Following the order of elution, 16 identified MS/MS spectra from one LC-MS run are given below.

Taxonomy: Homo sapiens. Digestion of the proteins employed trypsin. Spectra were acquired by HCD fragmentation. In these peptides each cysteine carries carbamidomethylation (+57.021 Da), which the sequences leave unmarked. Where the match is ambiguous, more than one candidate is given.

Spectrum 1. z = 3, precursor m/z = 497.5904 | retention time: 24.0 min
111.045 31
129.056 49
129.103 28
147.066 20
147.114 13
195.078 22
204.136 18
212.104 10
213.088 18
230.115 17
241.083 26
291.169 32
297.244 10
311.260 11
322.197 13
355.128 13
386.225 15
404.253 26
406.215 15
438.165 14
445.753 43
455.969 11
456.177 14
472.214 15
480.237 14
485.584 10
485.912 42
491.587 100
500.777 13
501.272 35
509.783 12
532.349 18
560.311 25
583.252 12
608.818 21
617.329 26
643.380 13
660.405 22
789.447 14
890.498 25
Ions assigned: 491.587 -> precursor-H2O+++, 445.753 -> y(8)++, 501.272 -> y(9)-NH3++, 291.169 -> y(3)+, 129.103 -> y(1)-H2O+, 404.253 -> y(4)+, 241.083 -> b(2)-NH3+, 617.329 -> y(11)++, 890.498 -> y(8)+, 560.311 -> y(10)++, 660.405 -> y(6)+, 608.818 -> y(11)-NH3++, 204.136 -> y(2)+, 532.349 -> y(5)+, 230.115 -> a(2)+, 386.225 -> y(7)-H2O++, 456.177 -> b(4)-NH3+, 789.447 -> y(7)+, 500.777 -> y(9)-H2O++, 147.114 -> y(1)+, 322.197 -> y(6)-NH3++, 355.128 -> b(3)-NH3+, 643.380 -> y(6)-NH3+, 509.783 -> y(9)++, 583.252 -> b(5)-H2O+
What it could be:
- QENTQTEQKLSGK 0.99
Mods: none
Mass error: +8.1 ppm
Order not fixed by the main ion series: Q1-E2

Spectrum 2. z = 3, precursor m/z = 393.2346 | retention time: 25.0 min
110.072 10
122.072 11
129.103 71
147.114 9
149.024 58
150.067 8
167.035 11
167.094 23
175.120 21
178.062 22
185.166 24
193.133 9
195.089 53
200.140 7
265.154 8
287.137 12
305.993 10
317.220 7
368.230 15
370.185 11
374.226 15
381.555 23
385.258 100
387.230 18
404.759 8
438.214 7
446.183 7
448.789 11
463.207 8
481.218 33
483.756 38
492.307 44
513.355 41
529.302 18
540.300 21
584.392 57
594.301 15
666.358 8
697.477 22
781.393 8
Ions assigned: 385.258 -> y(3)+, 584.392 -> y(5)+, 195.089 -> b(2)+, 492.307 -> y(9)++, 513.355 -> y(4)+, 481.218 -> b(5)+, 167.094 -> a(2)+, 697.477 -> y(6)+, 175.120 -> y(1)+, 387.230 -> precursor-H2O+++, 368.230 -> y(3)-NH3+, 594.301 -> b(6)+, 374.226 -> y(10)+++, 287.137 -> int(SAQ), 448.789 -> y(8)++, 110.072 -> imm H, 193.133 -> y(3)++, 404.759 -> y(7)-NH3++, 463.207 -> b(5)-H2O+, 200.140 -> int(AK)
What it could be:
- GHSAQIAKPIR 0.99
Mods: none
Mass error: +7.8 ppm
Order not fixed by the main ion series: A4-Q5, P9-I10
Looks chimeric with: VLGKDHPDVAK/3 at m/z 393.56, with 147.114 -> y(1)+, 317.220 -> y(3)+, 529.302 -> y(5)+, 666.358 -> y(6)+, 781.393 -> y(7)+

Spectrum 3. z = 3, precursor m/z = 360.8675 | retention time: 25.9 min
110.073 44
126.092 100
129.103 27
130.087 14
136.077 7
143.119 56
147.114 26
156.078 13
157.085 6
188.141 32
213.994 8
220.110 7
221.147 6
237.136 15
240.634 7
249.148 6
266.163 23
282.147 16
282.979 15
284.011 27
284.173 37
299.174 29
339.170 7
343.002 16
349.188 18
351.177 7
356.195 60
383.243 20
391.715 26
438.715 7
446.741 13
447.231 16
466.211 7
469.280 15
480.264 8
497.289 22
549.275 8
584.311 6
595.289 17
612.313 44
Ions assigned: 356.195 -> b(3)+, 143.119 -> a(1)+, 110.073 -> imm H, 612.313 -> y(5)+, 284.173 -> y(2)+, 299.174 -> b(2)+, 129.103 -> y(1)-H2O+, 391.715 -> y(7)++, 147.114 -> y(1)+, 266.163 -> y(2)-H2O+, 497.289 -> y(4)+, 383.243 -> y(3)+, 595.289 -> y(5)-NH3+, 447.231 -> y(8)-NH3++, 282.147 -> b(2)-NH3+, 237.136 -> int(VH), 469.280 -> b(4)+, 130.087 -> y(1)-NH3+, 446.741 -> y(8)-H2O++, 480.264 -> y(4)-NH3+, 466.211 -> int(DNVH), 339.170 -> b(3)-NH3+, 240.634 -> y(4)-NH3++, 351.177 -> int(NVH), 249.148 -> y(4)++, 584.311 -> b(5)+
What it could be:
- (ac)-KQGLDNVHK 0.99
Mods: acetylation on the N-terminus
Mass error: +7.7 ppm
Order not fixed by the main ion series: K1-Q2

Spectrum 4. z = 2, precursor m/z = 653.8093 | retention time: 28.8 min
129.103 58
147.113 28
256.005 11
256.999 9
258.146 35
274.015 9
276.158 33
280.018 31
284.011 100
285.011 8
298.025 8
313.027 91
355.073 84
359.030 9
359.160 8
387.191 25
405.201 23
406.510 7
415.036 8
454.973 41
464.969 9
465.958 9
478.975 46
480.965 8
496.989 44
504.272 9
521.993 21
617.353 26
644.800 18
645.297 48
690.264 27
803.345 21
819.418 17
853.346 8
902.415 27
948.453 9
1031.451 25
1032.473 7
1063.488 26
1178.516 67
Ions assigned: 1178.516 -> y(10)+, 129.103 -> y(1)-H2O+, 645.297 -> precursor-NH3++, 258.146 -> y(2)-H2O+, 276.158 -> y(2)+, 147.113 -> y(1)+, 902.415 -> b(8)+, 690.264 -> b(6)+, 1063.488 -> y(9)+, 617.353 -> y(5)+, 387.191 -> y(3)-H2O+, 1031.451 -> b(9)+, 405.201 -> y(3)+, 803.345 -> b(7)+, 644.800 -> precursor-H2O++, 819.418 -> y(7)+, 948.453 -> y(8)+, 504.272 -> y(4)+, 359.160 -> b(3)+
What it could be:
- KDDESN(deam)LVEEK 0.99
Mods: deamidation on N6
Mass error: +8.0 ppm
Order not fixed by the main ion series: S5-N6

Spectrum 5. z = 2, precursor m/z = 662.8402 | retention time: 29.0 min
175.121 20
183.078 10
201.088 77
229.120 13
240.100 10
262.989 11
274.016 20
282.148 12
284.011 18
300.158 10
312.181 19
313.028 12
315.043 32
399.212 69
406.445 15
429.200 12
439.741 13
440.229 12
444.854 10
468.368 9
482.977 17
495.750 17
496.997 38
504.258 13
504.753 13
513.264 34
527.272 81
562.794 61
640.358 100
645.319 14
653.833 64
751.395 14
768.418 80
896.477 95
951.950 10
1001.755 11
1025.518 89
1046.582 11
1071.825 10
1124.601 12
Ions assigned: 640.358 -> y(5)+, 896.477 -> y(7)+, 1025.518 -> y(8)+, 527.272 -> y(4)+, 768.418 -> y(6)+, 201.088 -> b(2)+, 399.212 -> y(3)+, 653.833 -> precursor-H2O++, 562.794 -> y(9)++, 513.264 -> y(8)++, 175.121 -> y(1)+, 312.181 -> y(2)+, 751.395 -> y(6)-NH3+, 504.753 -> y(8)-NH3++, 504.258 -> y(8)-H2O++, 229.120 -> int(VE), 439.741 -> y(7)-H2O++, 429.200 -> b(4)+, 282.148 -> b(3)-H2O+, 440.229 -> y(7)-NH3++, 1124.601 -> y(9)+, 300.158 -> b(3)+, 183.078 -> b(2)-H2O+
What it could be:
- Q(deam)AVEQQIQSHR 0.99
Mods: deamidation on Q1
Mass error: +9.6 ppm
Order not fixed by the main ion series: Q1-A2

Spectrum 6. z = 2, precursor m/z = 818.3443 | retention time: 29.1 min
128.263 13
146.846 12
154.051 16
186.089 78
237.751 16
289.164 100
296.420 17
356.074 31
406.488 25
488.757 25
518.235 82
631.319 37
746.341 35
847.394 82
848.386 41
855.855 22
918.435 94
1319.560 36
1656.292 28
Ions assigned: 289.164 -> y(2)+, 918.435 -> y(8)+, 847.394 -> y(7)+, 518.235 -> y(4)+, 186.089 -> b(2)+, 631.319 -> y(5)+, 1319.560 -> y(12)+, 746.341 -> y(6)+
What it could be:
- ANMDN(deam)GNATDINDNR 0.85
- ANMDNGN(deam)ATDINDNR 0.15
The fragments leave the site open.
Mods: deamidation on N5
Mass error: +9.1 ppm
Order not fixed by the main ion series: A1-N2, D4-N7, N12-D13, N14-R15

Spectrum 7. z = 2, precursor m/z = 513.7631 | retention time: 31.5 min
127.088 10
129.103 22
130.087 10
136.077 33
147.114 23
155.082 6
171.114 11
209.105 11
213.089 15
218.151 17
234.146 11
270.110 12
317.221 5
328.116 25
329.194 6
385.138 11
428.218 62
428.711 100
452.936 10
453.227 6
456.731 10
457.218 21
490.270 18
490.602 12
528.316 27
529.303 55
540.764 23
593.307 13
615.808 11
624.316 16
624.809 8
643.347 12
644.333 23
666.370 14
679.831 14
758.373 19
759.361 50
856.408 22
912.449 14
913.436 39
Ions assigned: 428.711 -> y(8)++, 529.303 -> y(5)+, 759.361 -> y(7)+, 913.436 -> y(9)+, 328.116 -> int(PDD), 147.114 -> y(1)+, 644.333 -> y(6)+, 856.408 -> y(8)+, 129.103 -> y(1)-H2O+, 457.218 -> y(9)++, 218.151 -> y(2)+, 213.089 -> int(PD), 270.110 -> int(GPD), 385.138 -> int(GPDD), 171.114 -> b(2)+, 130.087 -> y(1)-NH3+, 127.088 -> int(GP-CO), 155.082 -> int(GP), 317.221 -> y(3)+
What it could be:
- LGPDDPN(deam)VAK 0.99
Mods: deamidation on N7
Mass error: +8.5 ppm
Order not fixed by the main ion series: P6-N7

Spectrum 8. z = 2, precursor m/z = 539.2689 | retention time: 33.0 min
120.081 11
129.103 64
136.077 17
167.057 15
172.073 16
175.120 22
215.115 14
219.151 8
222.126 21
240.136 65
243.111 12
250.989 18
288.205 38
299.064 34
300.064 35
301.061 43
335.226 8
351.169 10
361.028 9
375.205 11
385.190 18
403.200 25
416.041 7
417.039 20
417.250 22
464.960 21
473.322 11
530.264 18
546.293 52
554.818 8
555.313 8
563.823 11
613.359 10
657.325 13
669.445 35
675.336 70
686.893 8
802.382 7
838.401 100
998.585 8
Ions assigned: 838.401 -> y(6)+, 675.336 -> y(5)+, 240.136 -> b(2)+, 546.293 -> y(4)+, 288.205 -> y(2)+, 403.200 -> b(3)+, 417.250 -> y(3)+, 175.120 -> y(1)+, 222.126 -> b(2)-H2O+, 385.190 -> b(3)-H2O+, 530.264 -> precursor-H2O++, 136.077 -> imm Y, 657.325 -> y(5)-H2O+, 375.205 -> a(3)+
What it could be:
- (pyro)-QKYEEEIR 0.99
Mods: cyclisation to pyroglutamate on the N-terminus
Mass error: +8.7 ppm
Order not fixed by the main ion series: Q1-K2

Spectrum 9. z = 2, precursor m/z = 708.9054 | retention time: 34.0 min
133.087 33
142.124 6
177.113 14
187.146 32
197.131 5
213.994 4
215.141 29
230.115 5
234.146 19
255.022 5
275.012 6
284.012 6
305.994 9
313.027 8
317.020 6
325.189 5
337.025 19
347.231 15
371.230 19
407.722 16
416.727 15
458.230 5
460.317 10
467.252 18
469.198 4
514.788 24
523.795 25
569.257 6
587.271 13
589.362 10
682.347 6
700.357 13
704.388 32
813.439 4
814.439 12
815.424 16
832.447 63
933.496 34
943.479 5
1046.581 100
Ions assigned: 1046.581 -> y(9)+, 832.447 -> y(7)+, 933.496 -> y(8)+, 704.388 -> y(6)+, 215.141 -> a(2)+, 523.795 -> y(9)++, 514.788 -> y(9)-H2O++, 371.230 -> b(3)+, 234.146 -> y(2)+, 467.252 -> y(8)++, 815.424 -> y(7)-NH3+, 407.722 -> y(7)-H2O++, 347.231 -> y(3)+, 416.727 -> y(7)++, 814.439 -> y(7)-H2O+, 589.362 -> y(5)+, 460.317 -> y(4)+, 230.115 -> int(TQ), 458.230 -> int(LTQD)
What it could be:
- LEKLTQDEIISK 0.99
Mods: none
Mass error: +6.4 ppm
Order not fixed by the main ion series: L1-K3, S11-K12

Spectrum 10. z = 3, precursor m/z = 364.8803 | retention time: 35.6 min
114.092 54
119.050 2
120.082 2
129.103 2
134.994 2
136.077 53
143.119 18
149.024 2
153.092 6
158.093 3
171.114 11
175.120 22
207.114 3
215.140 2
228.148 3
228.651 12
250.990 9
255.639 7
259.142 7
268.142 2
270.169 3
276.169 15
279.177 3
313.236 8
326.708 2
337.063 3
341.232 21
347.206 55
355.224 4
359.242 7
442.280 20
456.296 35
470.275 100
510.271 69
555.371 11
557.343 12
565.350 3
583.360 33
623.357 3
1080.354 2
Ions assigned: 470.275 -> b(4)+, 510.271 -> y(4)+, 347.206 -> y(3)+, 136.077 -> imm Y, 583.360 -> b(5)+, 175.120 -> y(1)+, 341.232 -> b(3)+, 442.280 -> a(4)+, 276.169 -> y(2)+, 313.236 -> a(3)+, 255.639 -> y(4)++, 259.142 -> y(2)-NH3+, 565.350 -> b(5)-H2O+, 158.093 -> y(1)-NH3+, 623.357 -> y(5)+, 228.148 -> b(2)+
What it could be:
- RALEIYATR 0.99
Mods: none
Mass error: +9.4 ppm
Order not fixed by the main ion series: R1-A2

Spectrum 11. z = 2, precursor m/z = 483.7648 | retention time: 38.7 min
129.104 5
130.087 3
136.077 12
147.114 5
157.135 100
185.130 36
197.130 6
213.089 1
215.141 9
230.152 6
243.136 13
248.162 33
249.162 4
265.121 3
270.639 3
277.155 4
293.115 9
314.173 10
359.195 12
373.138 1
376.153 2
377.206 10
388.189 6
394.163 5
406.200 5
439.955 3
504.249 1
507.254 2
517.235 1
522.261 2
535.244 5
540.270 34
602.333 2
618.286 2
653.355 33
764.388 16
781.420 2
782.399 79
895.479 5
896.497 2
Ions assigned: 157.135 -> a(2)+, 782.399 -> y(6)+, 185.130 -> b(2)+, 540.270 -> y(4)+, 248.162 -> y(2)+, 653.355 -> y(5)+, 764.388 -> y(6)-H2O+, 243.136 -> int(LE), 136.077 -> imm Y, 359.195 -> y(3)-H2O+, 377.206 -> y(3)+, 314.173 -> b(3)+, 293.115 -> int(YQ(deam)), 215.141 -> int(LE-CO), 388.189 -> int(EIY-H2O), 230.152 -> y(2)-H2O+, 129.104 -> y(1)-H2O+, 406.200 -> int(EIY), 147.114 -> y(1)+, 535.244 -> int(EIYQ(deam)), 394.163 -> int(YQ(deam)T), 895.479 -> y(7)+, 249.162 -> int(IY-CO), 277.155 -> int(IY), 270.639 -> y(4)++, 130.087 -> y(1)-NH3+, 265.121 -> int(YQ(deam)-CO), 522.261 -> y(4)-H2O+, 376.153 -> int(YQ(deam)T-H2O)
What it could be:
- ALEIYQ(deam)TK 0.99
Mods: deamidation on Q6
Mass error: +8.4 ppm
Order not fixed by the main ion series: none

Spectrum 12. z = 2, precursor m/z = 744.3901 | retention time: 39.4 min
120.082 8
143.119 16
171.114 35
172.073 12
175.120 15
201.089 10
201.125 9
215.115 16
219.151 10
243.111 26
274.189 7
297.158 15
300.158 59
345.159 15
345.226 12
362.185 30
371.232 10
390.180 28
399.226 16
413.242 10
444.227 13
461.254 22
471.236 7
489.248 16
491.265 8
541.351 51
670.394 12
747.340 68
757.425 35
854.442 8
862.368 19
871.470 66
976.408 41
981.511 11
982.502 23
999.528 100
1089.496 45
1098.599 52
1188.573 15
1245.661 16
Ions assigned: 999.528 -> y(9)+, 871.470 -> y(8)+, 1098.599 -> y(10)+, 541.351 -> y(5)+, 757.425 -> y(7)+, 362.185 -> a(5)+, 390.180 -> b(5)+, 243.111 -> b(4)+, 982.502 -> y(9)-NH3+, 461.254 -> a(6)+, 1245.661 -> y(11)+, 489.248 -> b(6)+, 215.115 -> a(4)+, 175.120 -> y(1)+, 670.394 -> y(6)+, 345.226 -> y(3)+, 172.073 -> b(3)+, 981.511 -> y(9)-H2O+, 854.442 -> y(8)-NH3+, 120.082 -> imm F, 491.265 -> y(9)-H2O++, 471.236 -> b(6)-H2O+, 274.189 -> y(2)+
What it could be:
- GGGAFVQNSQ(deam)PVAVR 0.99
Mods: deamidation on Q10
Mass error: +8.6 ppm
Order not fixed by the main ion series: P11-V12
Looks chimeric with: VAEVLNDPENMEK/2 at m/z 744.36, with 171.114 -> b(2)+, 300.158 -> b(3)+, 399.226 -> b(4)+, 747.340 -> y(6)+, 862.368 -> y(7)+, 976.408 -> y(8)+, 1089.496 -> y(9)+

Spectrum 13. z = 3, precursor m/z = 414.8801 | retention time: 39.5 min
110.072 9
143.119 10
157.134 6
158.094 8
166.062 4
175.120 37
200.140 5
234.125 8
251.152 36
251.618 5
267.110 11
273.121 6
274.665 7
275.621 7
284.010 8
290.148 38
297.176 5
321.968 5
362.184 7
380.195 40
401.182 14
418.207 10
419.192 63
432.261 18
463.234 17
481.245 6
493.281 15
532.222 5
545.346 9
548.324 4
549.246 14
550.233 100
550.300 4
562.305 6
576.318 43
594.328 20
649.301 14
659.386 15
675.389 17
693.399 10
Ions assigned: 550.233 -> y(4)+, 419.192 -> y(3)+, 576.318 -> b(5)-H2O+, 380.195 -> b(3)+, 290.148 -> y(2)+, 175.120 -> y(1)+, 251.152 -> b(2)+, 594.328 -> b(5)+, 675.389 -> b(6)-H2O+, 493.281 -> b(4)+, 649.301 -> y(5)+, 401.182 -> y(3)-H2O+, 267.110 -> y(4)-NH3++, 693.399 -> b(6)+, 110.072 -> imm H, 158.094 -> y(1)-NH3+, 275.621 -> y(4)++, 362.184 -> b(3)-H2O+, 481.245 -> int(HELT), 273.121 -> y(2)-NH3+, 532.222 -> y(4)-H2O+
What it could be:
- LHELTVMQ(deam)DR 0.99
Mods: deamidation on Q8
Mass error: +8.9 ppm
Order not fixed by the main ion series: L1-H2

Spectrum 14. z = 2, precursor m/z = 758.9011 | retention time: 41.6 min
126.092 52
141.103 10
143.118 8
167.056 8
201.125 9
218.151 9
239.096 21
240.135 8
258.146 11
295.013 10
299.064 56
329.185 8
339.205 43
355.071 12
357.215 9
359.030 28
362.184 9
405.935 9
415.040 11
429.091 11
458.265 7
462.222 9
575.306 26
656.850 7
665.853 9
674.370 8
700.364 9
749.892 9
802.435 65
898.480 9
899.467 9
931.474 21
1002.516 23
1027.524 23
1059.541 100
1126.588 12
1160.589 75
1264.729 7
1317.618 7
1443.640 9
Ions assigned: 1059.541 -> y(11)+, 1160.589 -> y(12)+, 802.435 -> y(8)+, 339.205 -> b(3)-H2O+, 575.306 -> y(5)+, 1002.516 -> y(10)+, 931.474 -> y(9)+, 749.892 -> precursor-H2O++, 462.222 -> y(4)+, 218.151 -> y(2)+, 201.125 -> a(2)+, 357.215 -> b(3)+, 674.370 -> y(6)+, 329.185 -> y(3)-H2O+, 458.265 -> b(4)+
What it could be:
- (ac)-VSKTGAEGAVLDEAK 0.95
Mods: acetylation on the N-terminus
Mass error: +6.3 ppm
Order not fixed by the main ion series: V1-K3, G8-A9, D12-E13, A14-K15

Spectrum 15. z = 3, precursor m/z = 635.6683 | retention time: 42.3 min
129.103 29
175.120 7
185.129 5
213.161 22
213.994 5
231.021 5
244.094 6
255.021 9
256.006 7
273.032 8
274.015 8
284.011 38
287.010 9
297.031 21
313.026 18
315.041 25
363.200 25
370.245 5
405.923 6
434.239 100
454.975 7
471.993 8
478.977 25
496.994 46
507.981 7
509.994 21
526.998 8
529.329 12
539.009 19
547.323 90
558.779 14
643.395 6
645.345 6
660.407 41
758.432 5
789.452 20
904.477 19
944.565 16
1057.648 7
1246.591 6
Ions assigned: 434.239 -> y(4)+, 547.323 -> y(5)+, 660.407 -> y(6)+, 363.200 -> y(3)+, 789.452 -> y(7)+, 904.477 -> y(8)+, 558.779 -> b(9)++, 175.120 -> y(1)+, 645.345 -> b(5)+, 244.094 -> int(DQ), 758.432 -> b(6)+, 370.245 -> b(3)+, 185.129 -> int(LA)
What it could be:
- LKQQM(ox)LDQDELLASTR 0.99
Mods: oxidation on M5
Mass error: +8.3 ppm
Order not fixed by the main ion series: L1-Q3, Q4-M5, D7-Q8, S14-T15

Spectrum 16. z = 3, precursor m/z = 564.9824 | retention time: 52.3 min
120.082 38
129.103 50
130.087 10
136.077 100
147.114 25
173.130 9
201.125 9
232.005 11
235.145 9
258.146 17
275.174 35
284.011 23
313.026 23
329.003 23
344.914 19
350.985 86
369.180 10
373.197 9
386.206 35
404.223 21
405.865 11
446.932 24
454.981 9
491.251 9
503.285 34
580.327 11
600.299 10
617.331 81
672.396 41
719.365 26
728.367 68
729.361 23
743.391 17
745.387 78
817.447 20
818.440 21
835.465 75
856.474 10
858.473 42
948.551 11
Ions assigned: 136.077 -> imm Y, 617.331 -> y(5)+, 745.387 -> y(6)+, 835.465 -> b(7)+, 728.367 -> y(6)-NH3+, 129.103 -> y(1)-H2O+, 858.473 -> y(7)+, 672.396 -> b(6)+, 386.206 -> y(3)-H2O+, 275.174 -> y(2)+, 503.285 -> y(4)+, 147.114 -> y(1)+, 818.440 -> b(7)-NH3+, 817.447 -> b(7)-H2O+, 258.146 -> y(2)-NH3+, 948.551 -> b(8)+, 600.299 -> y(5)-NH3+, 130.087 -> y(1)-NH3+, 373.197 -> y(6)++, 173.130 -> int(SL-CO), 201.125 -> int(SL)
What it could be:
- IKSLTEYLQNVEQK 0.99
Mods: none
Mass error: +9.4 ppm
Order not fixed by the main ion series: I1-E6, V11-E12